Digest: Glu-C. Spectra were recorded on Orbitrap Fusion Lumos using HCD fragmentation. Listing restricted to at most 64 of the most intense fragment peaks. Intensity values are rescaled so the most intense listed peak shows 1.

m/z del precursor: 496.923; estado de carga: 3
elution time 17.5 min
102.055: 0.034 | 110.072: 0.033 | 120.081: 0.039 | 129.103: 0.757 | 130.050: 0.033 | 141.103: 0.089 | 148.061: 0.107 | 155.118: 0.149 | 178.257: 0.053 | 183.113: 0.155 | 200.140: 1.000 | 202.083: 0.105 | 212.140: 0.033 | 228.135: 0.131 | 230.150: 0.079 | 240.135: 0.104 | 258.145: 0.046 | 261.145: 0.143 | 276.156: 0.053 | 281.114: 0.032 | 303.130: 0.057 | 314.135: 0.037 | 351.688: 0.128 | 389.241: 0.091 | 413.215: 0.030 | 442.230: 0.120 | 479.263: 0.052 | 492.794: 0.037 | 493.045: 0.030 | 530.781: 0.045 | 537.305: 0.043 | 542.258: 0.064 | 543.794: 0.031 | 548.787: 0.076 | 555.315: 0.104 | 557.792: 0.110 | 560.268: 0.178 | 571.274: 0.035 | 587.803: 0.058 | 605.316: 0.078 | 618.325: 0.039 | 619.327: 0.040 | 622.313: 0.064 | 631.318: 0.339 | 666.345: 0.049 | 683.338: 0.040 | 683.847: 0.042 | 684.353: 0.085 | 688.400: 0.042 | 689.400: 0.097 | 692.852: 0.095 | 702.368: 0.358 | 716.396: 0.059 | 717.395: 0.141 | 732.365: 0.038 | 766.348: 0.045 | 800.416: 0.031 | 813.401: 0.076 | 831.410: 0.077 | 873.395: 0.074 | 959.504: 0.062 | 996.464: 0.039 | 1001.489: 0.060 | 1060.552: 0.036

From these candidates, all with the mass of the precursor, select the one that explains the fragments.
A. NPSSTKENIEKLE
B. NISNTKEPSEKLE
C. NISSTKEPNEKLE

B, that is, NISNTKEPSEKLE. Matched b and y ion counts: 3 for A, 13 for B and 6 for C.

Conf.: almost certain, 99%
Peaks accounted for: 102.055 imm(E); 130.050 y1-H2O; 148.061 y1; 200.140 a2; 202.083 int(SN); 212.140 int(TK-H2O); 228.135 b2; 230.150 int(TK); 240.135 int(KE-H2O); 258.145 int(KE); 261.145 y2; 303.130 int(SNT); 314.135 int(EPS); 351.688 y6++; 389.241 y3; 442.230 int(KEPS); 530.781 y9++; 555.315 int(PSEKL); 587.803 y10++; 605.316 y5; 622.313 y11-H2O++; 631.318 y11++; 684.353 y6-H2O; 702.368 y6; 813.401 y7-H2O; 831.410 y7; 959.504 y8; 1060.552 y9